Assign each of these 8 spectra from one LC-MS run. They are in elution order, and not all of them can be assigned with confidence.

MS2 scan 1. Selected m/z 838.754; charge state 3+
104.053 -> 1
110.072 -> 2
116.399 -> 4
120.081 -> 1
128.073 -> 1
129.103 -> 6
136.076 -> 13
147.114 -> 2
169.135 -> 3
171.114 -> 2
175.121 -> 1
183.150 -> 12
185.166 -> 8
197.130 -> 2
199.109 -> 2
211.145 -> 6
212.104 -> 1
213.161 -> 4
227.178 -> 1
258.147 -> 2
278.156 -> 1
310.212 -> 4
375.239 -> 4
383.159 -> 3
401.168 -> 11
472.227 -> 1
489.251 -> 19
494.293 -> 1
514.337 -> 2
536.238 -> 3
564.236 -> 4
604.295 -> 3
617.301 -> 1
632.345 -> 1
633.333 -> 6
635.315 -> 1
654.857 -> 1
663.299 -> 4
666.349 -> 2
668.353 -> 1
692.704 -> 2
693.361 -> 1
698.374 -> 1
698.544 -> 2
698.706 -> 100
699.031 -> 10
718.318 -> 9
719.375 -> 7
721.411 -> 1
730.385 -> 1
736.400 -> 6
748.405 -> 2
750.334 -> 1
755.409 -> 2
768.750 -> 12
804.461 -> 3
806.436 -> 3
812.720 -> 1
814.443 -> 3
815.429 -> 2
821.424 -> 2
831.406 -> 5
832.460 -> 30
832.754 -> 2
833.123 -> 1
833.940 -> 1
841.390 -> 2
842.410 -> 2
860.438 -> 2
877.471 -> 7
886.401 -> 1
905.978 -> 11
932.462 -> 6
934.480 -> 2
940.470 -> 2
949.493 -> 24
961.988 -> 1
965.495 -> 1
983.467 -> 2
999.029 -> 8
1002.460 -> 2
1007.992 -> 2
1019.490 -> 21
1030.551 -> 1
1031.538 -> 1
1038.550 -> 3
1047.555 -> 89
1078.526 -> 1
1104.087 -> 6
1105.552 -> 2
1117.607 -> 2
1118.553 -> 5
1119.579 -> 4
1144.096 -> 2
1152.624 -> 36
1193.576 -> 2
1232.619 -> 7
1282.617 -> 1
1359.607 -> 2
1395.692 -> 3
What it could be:
  KQDFSLIPTSDYVSTLNDPNMK selected as M+1, probability 99%
Calculated mass: 2512.2156 Da
Explained intensity: 28%
Bonds covered: 13 of 21
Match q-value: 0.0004
Taxon: Acididesulfobacillus acetoxydans
Matched peaks: 832.460 b7+; 1019.490 y9+; 489.251 y4+; 136.076 immonium Y; 401.168 int(PTSD); 718.318 y6+; 1232.619 b11+; 719.375 b6+; 932.462 y8+; 129.103 y1-H2O+; 1118.553 y10+; 831.406 y7+; 564.236 int(PTSDY); 663.299 int(PTSDYV); 804.461 a7+; 1395.692 b12+; 814.443 b7-H2O+; 841.390 y15++; 147.114 y1+; 1117.607 b10+; 1002.460 y9-NH3+; 815.429 b7-NH3+; 120.081 immonium F; 472.227 y4-NH3+; 278.156 y2+; 1030.551 b9+; 104.053 immonium M

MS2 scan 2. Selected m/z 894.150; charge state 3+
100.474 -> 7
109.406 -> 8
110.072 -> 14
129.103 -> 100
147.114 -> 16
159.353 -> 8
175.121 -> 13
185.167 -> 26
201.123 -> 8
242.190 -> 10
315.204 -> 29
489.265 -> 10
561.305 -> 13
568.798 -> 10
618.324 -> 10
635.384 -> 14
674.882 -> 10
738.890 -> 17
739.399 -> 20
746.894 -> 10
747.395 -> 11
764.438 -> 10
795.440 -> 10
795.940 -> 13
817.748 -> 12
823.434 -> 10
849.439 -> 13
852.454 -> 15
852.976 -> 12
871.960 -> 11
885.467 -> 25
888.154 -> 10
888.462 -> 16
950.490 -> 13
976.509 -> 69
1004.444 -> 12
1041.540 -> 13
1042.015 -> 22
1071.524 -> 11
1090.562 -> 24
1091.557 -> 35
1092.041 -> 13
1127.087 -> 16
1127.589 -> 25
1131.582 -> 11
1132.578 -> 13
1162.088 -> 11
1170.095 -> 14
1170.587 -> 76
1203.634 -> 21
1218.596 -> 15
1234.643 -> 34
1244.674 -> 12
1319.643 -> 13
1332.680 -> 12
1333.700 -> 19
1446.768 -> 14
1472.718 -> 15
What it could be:
  VLKSAVANAEHN[Deamidated]LELNPDELFVTR, probability 50%
  VLKSAVAN[Deamidated]AEHNLELNPDELFVTR, probability 25%
The fragments leave the site open.
Matched peaks, assuming the first: 1170.587 y21++; 976.509 y8+; 1091.557 y19++; 1234.643 y22++; 185.167 a2+; 1127.589 y20++ isotope; 1090.562 y9+; 1042.015 y18++; 1203.634 y10+; 739.399 b14++; 1127.087 y20++; 888.462 p-NH3+++; 1218.596 b12-NH3+; 110.072 immonium H; 635.384 y5+; 795.940 b15++; 849.439 y14++; 950.490 b18-NH3++; 175.121 y1+; 1244.674 b23-H2O++; 1332.680 y11+; 747.395 y6-NH3+; 1071.524 b20-NH3++; 1162.088 y21-NH3++; 888.154 p-H2O+++; 674.882 b13++; 764.438 y6+; 618.324 b12++; 242.190 int(LK); 201.123 int(VT)

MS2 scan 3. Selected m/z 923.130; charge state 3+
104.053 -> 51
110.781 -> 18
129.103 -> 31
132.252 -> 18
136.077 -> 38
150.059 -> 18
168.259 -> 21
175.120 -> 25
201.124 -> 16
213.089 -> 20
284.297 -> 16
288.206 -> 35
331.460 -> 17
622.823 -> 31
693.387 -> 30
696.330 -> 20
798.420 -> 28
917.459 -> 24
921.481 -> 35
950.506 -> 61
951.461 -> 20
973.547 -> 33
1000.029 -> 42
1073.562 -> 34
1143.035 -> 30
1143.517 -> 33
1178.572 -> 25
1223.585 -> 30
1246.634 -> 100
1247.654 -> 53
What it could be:
  GTYDGQFVWVNDKAN[Deamidated]DRIGQVDLR, probability 50%
  GTYDGQFVWVNDKANDRIGQ[Deamidated]VDLR, probability 25%
  GTYDGQFVWVN[Deamidated]DKANDRIGQVDLR, probability 5%
The fragments leave the site open.
Matched peaks, assuming the first: 950.506 y16++; 1000.029 y17++; 136.077 immonium Y; 288.206 y2+; 1073.562 y18++; 693.387 y12++; 175.120 y1+; 917.459 p-NH3+++

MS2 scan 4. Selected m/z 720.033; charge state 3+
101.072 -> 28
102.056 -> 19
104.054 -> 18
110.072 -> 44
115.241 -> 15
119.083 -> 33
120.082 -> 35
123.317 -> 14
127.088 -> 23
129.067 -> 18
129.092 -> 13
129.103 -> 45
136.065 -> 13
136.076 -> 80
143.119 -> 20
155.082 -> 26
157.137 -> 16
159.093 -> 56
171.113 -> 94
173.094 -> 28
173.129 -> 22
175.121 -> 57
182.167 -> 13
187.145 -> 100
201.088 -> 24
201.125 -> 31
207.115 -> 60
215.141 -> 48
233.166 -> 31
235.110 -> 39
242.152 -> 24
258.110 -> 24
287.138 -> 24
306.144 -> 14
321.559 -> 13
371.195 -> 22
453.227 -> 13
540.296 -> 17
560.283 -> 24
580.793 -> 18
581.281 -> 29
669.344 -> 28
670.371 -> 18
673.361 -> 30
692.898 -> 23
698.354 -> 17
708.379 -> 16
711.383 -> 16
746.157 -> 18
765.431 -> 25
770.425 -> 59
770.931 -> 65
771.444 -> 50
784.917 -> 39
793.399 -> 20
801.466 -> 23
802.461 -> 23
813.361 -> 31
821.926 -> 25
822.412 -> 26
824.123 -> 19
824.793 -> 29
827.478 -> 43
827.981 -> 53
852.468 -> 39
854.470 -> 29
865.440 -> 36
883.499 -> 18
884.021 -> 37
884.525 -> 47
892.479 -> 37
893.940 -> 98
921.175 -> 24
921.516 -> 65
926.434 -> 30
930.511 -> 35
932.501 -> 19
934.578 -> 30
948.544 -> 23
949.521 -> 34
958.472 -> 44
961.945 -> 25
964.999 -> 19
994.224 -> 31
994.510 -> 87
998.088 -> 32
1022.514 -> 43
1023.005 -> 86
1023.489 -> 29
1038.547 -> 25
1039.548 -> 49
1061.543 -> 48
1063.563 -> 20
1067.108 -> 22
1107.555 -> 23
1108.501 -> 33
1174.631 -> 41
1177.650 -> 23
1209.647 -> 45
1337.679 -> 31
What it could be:
  LGAEGSGFTYLMEKLQQER selected as M+1, probability 99%
Calculated mass: 2156.0572 Da
Explained intensity: 29%
Bonds covered: 15 of 18
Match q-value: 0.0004
Taxon: Acididesulfobacillus acetoxydans
Matched peaks: 893.940 y15++; 171.113 b2+; 136.076 immonium Y; 175.121 y1+; 1061.543 y8+; 958.472 y16++; 1022.514 y18++; 1174.631 y9+; 865.440 y14++; 120.082 immonium F; 930.511 y7+; 1337.679 y10+; 673.361 y5+; 669.344 y10++; 101.072 immonium Q; 821.926 y13++; 560.283 y4+; 258.110 int(GAE); 242.152 b3+; 287.138 y2-NH3+; 801.466 y6+; 371.195 b4+; 143.119 a2+; 793.399 y12++; 102.056 immonium E; 104.054 immonium M

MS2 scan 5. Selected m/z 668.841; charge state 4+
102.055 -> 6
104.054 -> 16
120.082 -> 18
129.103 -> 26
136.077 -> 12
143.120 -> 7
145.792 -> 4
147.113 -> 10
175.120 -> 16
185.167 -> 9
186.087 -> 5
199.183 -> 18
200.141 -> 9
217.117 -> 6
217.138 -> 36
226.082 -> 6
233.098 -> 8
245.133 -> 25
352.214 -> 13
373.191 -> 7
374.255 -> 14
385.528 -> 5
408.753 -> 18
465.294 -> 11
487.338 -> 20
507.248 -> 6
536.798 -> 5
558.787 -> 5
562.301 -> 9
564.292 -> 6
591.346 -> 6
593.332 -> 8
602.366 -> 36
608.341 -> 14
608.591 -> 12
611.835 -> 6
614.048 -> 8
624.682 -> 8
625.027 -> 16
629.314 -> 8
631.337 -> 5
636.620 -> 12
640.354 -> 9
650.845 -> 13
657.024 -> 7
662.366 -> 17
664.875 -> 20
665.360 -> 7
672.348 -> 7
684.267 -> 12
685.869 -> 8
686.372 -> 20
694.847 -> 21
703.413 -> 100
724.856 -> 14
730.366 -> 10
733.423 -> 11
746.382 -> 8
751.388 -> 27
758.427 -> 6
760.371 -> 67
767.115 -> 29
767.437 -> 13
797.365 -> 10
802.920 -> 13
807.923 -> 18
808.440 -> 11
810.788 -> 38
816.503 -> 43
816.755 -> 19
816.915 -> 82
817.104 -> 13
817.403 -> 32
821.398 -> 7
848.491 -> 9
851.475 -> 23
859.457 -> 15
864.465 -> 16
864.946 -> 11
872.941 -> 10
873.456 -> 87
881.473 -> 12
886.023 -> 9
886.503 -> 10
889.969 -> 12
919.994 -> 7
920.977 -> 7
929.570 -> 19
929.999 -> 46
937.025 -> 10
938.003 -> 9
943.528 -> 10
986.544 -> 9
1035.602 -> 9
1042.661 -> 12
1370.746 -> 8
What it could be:
  THMAQDIIENFADLEGQEVKVAGR selected as M+1, probability 85%
Calculated mass: 2670.3072 Da
Explained intensity: 18%
Bonds covered: 10 of 23
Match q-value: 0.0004
Taxon: Acididesulfobacillus acetoxydans
Matched peaks: 816.915 y15++; 751.388 y14-NH3++; 686.372 y13++; 807.923 y15-H2O++; 120.082 immonium F; 175.120 y1+; 104.054 immonium M; 650.845 y12++; 684.267 b6+; 943.528 y9+; 797.365 b7+; 872.941 y16-NH3++; 886.503 y8+; 593.332 y11++; 102.055 immonium E; 536.798 y10++

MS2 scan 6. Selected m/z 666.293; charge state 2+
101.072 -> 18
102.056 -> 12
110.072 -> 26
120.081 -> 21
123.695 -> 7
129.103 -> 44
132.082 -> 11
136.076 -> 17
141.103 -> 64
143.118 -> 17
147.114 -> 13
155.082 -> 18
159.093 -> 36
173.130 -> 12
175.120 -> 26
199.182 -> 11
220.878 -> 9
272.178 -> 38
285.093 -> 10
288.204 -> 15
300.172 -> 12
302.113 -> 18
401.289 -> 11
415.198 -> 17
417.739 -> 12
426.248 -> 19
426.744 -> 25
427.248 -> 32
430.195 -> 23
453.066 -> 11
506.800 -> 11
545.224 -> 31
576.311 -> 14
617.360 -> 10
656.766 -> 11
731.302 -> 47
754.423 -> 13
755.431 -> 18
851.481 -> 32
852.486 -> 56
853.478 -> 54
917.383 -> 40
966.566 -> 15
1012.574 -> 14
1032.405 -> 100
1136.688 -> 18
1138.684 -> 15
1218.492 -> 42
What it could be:
  IWDWWDEN[Ammonia-loss]GK, probability 70%
Matched peaks: 1032.405 y8+; 731.302 y6+; 129.103 y1-H2O+; 1218.492 y9+; 917.383 y7+; 272.178 a2+; 159.093 immonium W; 545.224 y5+; 430.195 y4+; 415.198 b3+; 147.114 y1+; 300.172 b2+; 102.056 immonium E

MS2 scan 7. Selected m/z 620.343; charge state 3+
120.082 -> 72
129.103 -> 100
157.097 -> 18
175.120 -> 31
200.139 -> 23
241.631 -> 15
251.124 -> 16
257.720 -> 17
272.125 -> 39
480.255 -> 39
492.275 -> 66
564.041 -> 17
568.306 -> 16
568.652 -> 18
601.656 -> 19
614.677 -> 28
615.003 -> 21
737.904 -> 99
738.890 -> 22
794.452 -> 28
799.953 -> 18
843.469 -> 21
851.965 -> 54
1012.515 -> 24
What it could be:
  GVDIPLSVLQTLPEALR and a potassium ion in place of a proton (+37.956 Da), position not fixed by the fragments, probability 40%
Matched peaks: 129.103 a2+; 737.904 y13++; 851.965 y15++; 272.125 b3+; 175.120 y1+; 794.452 y14++; 157.097 b2+

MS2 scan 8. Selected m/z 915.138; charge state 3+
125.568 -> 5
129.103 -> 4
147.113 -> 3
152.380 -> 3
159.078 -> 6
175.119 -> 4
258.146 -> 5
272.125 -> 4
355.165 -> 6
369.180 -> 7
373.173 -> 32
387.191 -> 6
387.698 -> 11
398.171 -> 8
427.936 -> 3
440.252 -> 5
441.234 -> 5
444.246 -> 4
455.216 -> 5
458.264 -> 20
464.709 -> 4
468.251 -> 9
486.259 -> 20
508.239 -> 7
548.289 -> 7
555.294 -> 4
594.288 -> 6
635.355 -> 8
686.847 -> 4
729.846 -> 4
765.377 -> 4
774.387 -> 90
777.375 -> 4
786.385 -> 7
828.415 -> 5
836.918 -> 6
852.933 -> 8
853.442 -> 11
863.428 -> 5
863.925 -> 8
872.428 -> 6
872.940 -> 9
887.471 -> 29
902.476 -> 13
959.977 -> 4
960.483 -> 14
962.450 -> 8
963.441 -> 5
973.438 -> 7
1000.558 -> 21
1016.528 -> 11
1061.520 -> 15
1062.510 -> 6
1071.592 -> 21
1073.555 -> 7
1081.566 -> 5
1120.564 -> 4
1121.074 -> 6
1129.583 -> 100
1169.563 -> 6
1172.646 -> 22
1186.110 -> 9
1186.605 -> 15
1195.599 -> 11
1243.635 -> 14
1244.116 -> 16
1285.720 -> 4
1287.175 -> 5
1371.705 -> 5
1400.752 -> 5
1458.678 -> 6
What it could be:
  TGVDLPELDVPGQDLTALLPEEMLR and a sodium ion in place of a proton (+21.982 Da), position not fixed by the fragments, probability 90%
Taxon: Acididesulfobacillus acetoxydans
Matched peaks: 1129.583 y20++; 774.387 y6+; 373.173 b4+; 887.471 y7+; 1172.646 y10+; 1000.558 y8+; 1071.592 y9+; 486.259 b5+; 458.264 a5+; 1061.520 b10+; 1186.605 y21++ isotope; 1243.635 y22++; 387.698 y6++; 1016.528 y18++; 468.251 b5-H2O+; 1186.110 y21++; 962.450 b9+; 398.171 int(PGQD); 548.289 y4+; 159.078 b2+; 355.165 b4-H2O+; 1121.074 y20-NH3++; 1458.678 b14+; 1400.752 y12+; 258.146 b3+; 455.216 int(DLPE); 1285.720 y11+; 1120.564 y20-H2O++; 959.977 y17++; 272.125 int(GVD); 175.119 y1+

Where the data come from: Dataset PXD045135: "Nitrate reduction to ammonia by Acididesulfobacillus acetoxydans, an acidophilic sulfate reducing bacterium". Organism: Acididesulfobacillus acetoxydans. Digestion protease: trypsin. For these measurements the instrument was Orbitrap Exploris 480 and fragmentation was done by HCD.